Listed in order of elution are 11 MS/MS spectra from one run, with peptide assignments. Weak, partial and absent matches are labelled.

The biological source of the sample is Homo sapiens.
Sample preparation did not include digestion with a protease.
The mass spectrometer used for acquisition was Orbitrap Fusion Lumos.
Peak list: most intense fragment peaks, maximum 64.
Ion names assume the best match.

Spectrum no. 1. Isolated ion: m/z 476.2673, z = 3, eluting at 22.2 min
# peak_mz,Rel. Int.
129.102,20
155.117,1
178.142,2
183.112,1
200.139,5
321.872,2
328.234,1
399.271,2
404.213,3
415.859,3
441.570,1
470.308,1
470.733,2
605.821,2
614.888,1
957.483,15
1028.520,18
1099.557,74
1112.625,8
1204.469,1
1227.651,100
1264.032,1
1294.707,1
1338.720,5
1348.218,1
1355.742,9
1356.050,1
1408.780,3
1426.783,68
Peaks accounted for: none made
Peptide call: no confident match
Precursor neutral mass: 1425.780 Da

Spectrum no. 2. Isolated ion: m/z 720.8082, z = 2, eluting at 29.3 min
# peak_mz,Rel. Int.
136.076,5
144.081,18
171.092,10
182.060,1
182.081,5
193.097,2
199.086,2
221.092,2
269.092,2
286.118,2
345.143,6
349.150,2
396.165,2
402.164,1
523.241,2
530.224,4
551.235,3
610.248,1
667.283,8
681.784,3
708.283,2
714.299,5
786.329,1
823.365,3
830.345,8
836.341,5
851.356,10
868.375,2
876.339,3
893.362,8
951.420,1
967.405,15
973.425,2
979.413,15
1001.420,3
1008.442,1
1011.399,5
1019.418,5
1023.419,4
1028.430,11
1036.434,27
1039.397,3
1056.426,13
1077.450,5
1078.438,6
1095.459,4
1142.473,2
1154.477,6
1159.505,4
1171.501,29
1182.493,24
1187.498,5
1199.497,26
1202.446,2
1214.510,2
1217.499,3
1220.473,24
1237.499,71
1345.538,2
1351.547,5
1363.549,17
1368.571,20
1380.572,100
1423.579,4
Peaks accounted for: none made
Peptide call: unassigned
Precursor neutral mass: 1439.602 Da

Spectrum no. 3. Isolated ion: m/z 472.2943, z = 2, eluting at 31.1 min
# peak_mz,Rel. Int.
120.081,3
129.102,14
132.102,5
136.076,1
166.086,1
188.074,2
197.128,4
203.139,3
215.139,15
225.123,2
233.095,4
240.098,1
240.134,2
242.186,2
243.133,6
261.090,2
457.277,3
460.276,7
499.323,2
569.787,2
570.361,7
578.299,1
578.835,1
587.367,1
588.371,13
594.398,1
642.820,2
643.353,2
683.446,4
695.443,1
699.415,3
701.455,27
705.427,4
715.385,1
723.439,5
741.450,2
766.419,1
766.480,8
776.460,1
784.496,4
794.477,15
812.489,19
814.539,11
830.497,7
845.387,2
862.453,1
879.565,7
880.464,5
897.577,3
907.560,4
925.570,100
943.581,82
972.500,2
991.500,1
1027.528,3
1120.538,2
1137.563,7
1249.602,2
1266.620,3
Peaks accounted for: y1 at 132.102, y2 at 203.139, y4 at 460.276, y5 at 588.371, y6 at 701.455, y7 at 814.539, b2 at 243.133, b6 at 741.450, b7 at 812.489, y5-H2O at 570.361, y6-H2O at 683.446, b2-H2O at 225.123, b5-H2O at 594.398, b6-H2O at 723.439, b7-H2O at 794.477, a2 at 215.139, a7 at 784.496, prec at 943.581, internal KKEA at 457.277, internal LKKE at 499.323
Peptide call: ELLKKEAL, probability 0.99
Calculated mass: 942.5750 Da
Precursor neutral mass: 942.574 Da

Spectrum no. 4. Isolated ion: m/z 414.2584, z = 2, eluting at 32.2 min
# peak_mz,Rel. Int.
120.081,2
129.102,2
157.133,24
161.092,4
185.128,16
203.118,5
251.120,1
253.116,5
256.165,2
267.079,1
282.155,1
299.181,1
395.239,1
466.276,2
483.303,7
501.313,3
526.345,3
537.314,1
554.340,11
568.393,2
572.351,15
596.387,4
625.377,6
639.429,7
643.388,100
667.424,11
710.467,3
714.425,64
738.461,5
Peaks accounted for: y2 at 161.092, y5 at 501.313, y6 at 572.351, y7 at 643.388, y8 at 714.425, b2 at 185.128, b3 at 256.165, b5 at 483.303, b6 at 596.387, b7 at 667.424, b8 at 738.461, b5-NH3 at 466.276, a2 at 157.133, a6 at 568.393, a7 at 639.429, a8 at 710.467, internal AAR at 299.181
Peptide call: LAAARLAAA, probability 0.99
Calculated mass: 826.5025 Da
Precursor neutral mass: 826.502 Da

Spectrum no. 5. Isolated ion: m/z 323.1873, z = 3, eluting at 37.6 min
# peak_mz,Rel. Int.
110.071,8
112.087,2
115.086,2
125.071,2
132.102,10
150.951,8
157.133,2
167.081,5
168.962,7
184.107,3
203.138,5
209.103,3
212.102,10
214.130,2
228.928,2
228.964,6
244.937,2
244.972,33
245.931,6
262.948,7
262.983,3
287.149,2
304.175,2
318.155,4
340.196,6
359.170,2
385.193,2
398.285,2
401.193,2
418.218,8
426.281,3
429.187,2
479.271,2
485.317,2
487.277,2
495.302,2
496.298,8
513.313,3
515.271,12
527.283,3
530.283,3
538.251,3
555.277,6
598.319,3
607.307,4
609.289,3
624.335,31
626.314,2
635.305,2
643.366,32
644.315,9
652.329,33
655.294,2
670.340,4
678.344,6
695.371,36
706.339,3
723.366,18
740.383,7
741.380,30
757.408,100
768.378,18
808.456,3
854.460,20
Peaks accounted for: y1 at 132.102, y2 at 203.138, y3 at 340.196, y4 at 496.298, y5 at 643.366, y6 at 757.408, y7 at 854.460, y4-NH3 at 479.271, y6-NH3 at 740.383, internal PNF at 359.170, internal NFR at 418.218, internal PNFR at 515.271, internal NFRH at 555.277, internal PNFRH at 652.329, internal PNFRHA at 723.366, imm. H at 110.071, imm. R-NH3 at 112.087
Peptide call: LPNFRHAL, probability 0.99
Calculated mass: 966.5399 Da
Precursor neutral mass: 966.540 Da

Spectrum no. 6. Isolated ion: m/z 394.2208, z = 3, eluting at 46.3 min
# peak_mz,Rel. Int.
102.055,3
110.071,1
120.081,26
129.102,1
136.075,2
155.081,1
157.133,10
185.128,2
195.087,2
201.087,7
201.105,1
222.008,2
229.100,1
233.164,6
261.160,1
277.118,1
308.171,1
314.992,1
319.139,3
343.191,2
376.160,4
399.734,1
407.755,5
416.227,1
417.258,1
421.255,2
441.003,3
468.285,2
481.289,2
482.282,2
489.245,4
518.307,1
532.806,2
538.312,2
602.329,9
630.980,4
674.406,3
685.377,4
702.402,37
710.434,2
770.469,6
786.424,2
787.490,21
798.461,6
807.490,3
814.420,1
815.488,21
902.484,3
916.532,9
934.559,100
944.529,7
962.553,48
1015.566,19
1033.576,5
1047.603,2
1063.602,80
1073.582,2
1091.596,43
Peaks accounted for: y8 at 1033.576, b2 at 261.160, b3 at 417.258, b5 at 702.402, b6 at 815.488, b7 at 962.553, b8 at 1091.596, y2-H2O at 201.087, y7-H2O at 902.484, y8-H2O at 1015.566, b5-NH3 at 685.377, b5-NH3^2+ at 343.191, b6-NH3 at 798.461, b6-NH3^2+ at 399.734, b8-H2O at 1073.582, a2 at 233.164, a5 at 674.406, a6 at 787.490, a7 at 934.559, a8 at 1063.602, internal FE at 277.118, imm. E at 102.055, imm. F at 120.081
Peptide call: FLRERLFEA, probability 0.98
Calculated mass: 1179.6400 Da
Precursor neutral mass: 1179.641 Da

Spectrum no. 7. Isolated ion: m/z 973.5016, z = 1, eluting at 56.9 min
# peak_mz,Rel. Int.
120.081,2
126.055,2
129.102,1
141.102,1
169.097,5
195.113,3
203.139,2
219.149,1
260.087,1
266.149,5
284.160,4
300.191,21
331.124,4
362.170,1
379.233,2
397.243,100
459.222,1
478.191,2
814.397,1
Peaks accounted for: y2 at 203.139, y3 at 300.191, y4 at 397.243, b3 at 362.170, y4-H2O at 379.233, a2 at 219.149, internal AP-CO at 141.102, internal AP at 169.097, internal PP at 195.113, internal DSG at 260.087, internal APP at 266.149, internal DSGA at 331.124, imm. F at 120.081
Peptide call: FVDSGAPPAL, probability 0.80
Precursor neutral mass: 972.494 Da

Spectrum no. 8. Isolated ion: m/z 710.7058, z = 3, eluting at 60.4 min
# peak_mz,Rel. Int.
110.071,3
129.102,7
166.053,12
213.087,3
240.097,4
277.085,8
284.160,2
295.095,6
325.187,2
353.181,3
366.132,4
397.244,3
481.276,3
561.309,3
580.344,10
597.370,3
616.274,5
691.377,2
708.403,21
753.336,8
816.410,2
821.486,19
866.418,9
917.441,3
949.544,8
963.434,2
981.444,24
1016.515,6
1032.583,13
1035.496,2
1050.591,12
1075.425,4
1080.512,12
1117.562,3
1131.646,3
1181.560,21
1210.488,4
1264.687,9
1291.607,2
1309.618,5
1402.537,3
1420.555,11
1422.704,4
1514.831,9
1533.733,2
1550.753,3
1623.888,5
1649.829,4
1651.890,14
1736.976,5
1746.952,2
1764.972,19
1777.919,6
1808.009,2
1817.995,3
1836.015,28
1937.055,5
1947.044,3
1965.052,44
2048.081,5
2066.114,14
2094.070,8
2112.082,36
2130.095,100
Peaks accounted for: none made
Peptide call: no reliable match
Precursor neutral mass: 2129.096 Da

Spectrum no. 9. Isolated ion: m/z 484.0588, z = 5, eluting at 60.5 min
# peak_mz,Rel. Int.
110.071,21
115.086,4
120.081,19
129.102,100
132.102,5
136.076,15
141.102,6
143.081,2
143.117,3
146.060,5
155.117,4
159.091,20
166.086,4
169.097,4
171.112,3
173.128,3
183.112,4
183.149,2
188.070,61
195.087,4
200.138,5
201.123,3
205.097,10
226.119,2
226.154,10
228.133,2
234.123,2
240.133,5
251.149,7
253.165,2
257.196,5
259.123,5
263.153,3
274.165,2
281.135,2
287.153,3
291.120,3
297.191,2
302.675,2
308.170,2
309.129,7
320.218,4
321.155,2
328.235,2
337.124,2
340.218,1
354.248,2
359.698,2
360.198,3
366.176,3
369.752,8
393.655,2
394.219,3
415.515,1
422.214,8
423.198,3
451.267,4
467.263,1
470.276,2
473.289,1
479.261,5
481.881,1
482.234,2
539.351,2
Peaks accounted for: none made
Peptide call: none found
Precursor neutral mass: 2415.258 Da

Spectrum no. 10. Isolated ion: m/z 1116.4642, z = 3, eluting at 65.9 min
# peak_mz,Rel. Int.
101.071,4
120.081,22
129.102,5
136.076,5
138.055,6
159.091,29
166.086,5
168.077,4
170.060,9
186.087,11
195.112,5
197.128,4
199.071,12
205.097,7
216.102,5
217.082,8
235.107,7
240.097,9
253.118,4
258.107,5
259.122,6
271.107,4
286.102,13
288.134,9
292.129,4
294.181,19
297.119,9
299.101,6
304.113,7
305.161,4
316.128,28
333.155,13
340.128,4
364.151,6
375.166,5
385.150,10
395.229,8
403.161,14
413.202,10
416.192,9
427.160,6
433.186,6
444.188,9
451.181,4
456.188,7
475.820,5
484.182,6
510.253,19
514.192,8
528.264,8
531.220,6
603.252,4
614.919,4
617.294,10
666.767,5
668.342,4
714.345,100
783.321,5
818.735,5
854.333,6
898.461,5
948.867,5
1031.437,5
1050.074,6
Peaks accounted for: none made
Peptide call: none found
Precursor neutral mass: 3346.371 Da

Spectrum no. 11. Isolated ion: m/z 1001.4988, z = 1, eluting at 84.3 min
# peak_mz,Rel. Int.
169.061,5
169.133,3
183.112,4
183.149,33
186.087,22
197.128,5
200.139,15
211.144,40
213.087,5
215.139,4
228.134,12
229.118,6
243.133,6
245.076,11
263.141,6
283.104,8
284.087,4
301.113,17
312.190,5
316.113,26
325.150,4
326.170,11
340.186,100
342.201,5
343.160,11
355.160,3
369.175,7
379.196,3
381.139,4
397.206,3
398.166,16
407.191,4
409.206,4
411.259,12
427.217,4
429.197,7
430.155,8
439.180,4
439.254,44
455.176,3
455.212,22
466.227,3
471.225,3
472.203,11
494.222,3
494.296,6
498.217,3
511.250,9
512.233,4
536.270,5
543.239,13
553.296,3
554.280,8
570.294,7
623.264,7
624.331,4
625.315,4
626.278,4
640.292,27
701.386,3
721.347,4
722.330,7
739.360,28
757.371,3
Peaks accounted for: y2 at 263.141, y6 at 701.386, b2 at 186.087, b3 at 301.113, b4 at 398.166, b5 at 511.250, b6 at 640.292, b7 at 739.360, b4-NH3 at 381.139, b5-NH3 at 494.222, b6-NH3 at 623.264, b7-H2O at 721.347, b7-NH3 at 722.330, internal DPL at 326.170, internal PLE at 340.186, internal LEV at 342.201, internal ADPL at 397.206, internal PLEV at 439.254, internal DPLE at 455.212, internal PLEVM at 570.294
Peptide call: NADPLEVML, probability 0.95
Calculated mass: 1000.4899 Da
Precursor neutral mass: 1000.492 Da